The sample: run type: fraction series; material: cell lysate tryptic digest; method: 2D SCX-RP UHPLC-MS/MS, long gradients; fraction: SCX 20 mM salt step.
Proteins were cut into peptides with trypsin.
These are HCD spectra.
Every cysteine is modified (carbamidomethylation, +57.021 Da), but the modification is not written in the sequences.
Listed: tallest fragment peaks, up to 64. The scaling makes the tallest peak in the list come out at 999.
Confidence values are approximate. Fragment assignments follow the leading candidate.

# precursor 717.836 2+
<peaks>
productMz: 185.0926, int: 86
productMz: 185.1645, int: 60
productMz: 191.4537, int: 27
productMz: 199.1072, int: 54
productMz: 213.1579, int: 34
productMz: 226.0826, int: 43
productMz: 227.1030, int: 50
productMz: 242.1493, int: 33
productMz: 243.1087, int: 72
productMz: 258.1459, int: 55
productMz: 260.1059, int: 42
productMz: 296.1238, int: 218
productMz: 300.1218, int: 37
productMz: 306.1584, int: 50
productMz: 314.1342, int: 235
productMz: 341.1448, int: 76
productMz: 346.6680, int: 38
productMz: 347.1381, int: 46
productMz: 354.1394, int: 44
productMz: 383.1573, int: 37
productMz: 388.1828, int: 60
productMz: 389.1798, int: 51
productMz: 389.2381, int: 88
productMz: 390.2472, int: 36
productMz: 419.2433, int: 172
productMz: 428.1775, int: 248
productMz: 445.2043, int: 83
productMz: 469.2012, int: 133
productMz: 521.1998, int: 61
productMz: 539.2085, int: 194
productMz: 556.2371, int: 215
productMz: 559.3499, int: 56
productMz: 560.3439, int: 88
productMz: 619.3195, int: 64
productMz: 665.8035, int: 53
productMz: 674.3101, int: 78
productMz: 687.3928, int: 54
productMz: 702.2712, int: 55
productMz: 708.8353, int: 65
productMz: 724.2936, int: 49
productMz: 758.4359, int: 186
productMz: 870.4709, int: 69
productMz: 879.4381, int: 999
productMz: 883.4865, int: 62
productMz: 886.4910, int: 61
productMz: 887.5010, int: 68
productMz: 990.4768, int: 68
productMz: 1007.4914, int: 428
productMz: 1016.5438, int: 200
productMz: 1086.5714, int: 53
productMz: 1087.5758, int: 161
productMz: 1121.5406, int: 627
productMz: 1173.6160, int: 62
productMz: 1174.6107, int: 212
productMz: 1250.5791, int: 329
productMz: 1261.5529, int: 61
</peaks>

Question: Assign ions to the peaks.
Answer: 306.1584 -> y2 +MR, 419.2433 -> y3 +L, 619.3195 -> y5 +AE, 879.4381 -> y7 +YP, 1007.4914 -> y8 +Q, 1121.5406 -> y9 +N, 1250.5791 -> y10 +Q[+0.9840], 185.0926 -> b2 +SP, 314.1342 -> b3 +Q[+0.9840], 428.1775 -> b4 +N, 556.2371 -> b5 +Q, 990.4768 -> y8-NH3, 665.8035 -> y11-NH3^2, 296.1238 -> b3-H2O, 539.2085 -> b5-NH3, 702.2712 -> b6-NH3, 708.8353 -> precursor-H2O^2, 199.1072 -> internal PQ[+0.9840]-CO, 227.1030 -> internal PQ[+0.9840], 243.1087 -> internal NQ, 341.1448 -> internal PQ[+0.9840]N, 389.1798 -> internal QYP, 469.2012 -> internal PQ[+0.9840]NQ

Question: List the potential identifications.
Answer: SPQ[+0.9840]NQYPAELMR
P(correct): 99%
Other possibilities: nothing close

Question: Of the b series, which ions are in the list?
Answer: b2, b3, b4 and b5.

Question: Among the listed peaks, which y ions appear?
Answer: y2, y3, y5, y7, y8, y9 and y10.

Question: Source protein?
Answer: DNA replication licensing factor MCM7 (MCM7, P33993), residues 121 to 132.

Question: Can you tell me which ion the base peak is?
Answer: For m/z 879.4381, the assignment is y7: the last 7 residues (YPAELMR), charge 1+.